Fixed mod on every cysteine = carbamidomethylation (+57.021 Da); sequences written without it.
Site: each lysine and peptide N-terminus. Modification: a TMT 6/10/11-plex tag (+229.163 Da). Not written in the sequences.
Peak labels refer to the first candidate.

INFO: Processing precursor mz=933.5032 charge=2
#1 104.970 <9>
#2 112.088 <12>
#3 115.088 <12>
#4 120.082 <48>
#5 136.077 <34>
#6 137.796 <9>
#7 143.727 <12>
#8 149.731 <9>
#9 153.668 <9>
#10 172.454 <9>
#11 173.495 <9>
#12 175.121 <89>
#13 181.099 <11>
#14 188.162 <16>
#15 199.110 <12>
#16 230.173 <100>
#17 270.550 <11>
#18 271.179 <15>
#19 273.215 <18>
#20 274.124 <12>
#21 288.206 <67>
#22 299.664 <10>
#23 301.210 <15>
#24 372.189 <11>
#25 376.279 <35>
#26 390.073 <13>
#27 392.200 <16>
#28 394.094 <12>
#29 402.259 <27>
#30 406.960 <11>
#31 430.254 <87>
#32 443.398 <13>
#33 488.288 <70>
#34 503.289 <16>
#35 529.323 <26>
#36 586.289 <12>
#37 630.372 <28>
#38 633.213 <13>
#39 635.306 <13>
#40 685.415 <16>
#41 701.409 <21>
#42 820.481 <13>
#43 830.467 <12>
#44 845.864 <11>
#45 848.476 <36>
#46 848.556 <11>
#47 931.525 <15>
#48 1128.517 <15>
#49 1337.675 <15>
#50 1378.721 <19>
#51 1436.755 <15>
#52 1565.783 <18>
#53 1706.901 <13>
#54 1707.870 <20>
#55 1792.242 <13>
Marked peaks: y1 +R 175.121; y2 +L 288.206; y4 +AE 488.288; y12 1337.675; y13 +V 1436.755; y14 +E 1565.783; b1 +A 301.210; b2 +E 430.254; b3 +V 529.323; b4 +T 630.372; b5 +A 701.409; b6 +F 848.476; b11 1378.721; y2-NH3 271.179; y5-NH3 586.289; b6-H2O 830.467; b7-H2O 931.525; a1 273.215; a2 402.259; a6 820.481; imm(R-NH3) 112.088; imm(F) 120.082; intact tag 230.173
Best candidate: AEVTAFTNSIDAELR
How sure: firm, 99%
Mods: only the fixed ones
Monoisotopic mass: 1864.9733 Da
Mass error: +9.9 ppm
Explained intensity: 64%
Backbone bonds with an ion: 9 of 14
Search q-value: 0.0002
Protein: Periplakin (Ppl, Q9R269)
Location: 1365-1379
Observed mass: 1864.992 Da
Residues the ladder does not order: T7-D11, A12-E13

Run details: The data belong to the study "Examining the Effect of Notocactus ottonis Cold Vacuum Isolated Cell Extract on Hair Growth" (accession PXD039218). Topical application of a cactus (Notocactus ottonis) cell extract, minoxidil (positive control) or vehicle was tested for hair growth in mice. Back skin was sampled at 1, 2 and 3 weeks for TMT-based proteomics. Skin proteins extracted, FASP trypsin digestion, TMT 10-plex labelling, basic pH reversed-phase stage-tip fractionation into 12 fractions, LC-MS/MS on Q Exactive. Sample details: organism: Mus musculus; material: skin; treatment: vehicle (propylene glycol, ethanol, water); time: 1 week; fraction: 4. Peptides were generated by digestion with trypsin. The spectra come from Q Exactive, and fragmentation was by HCD.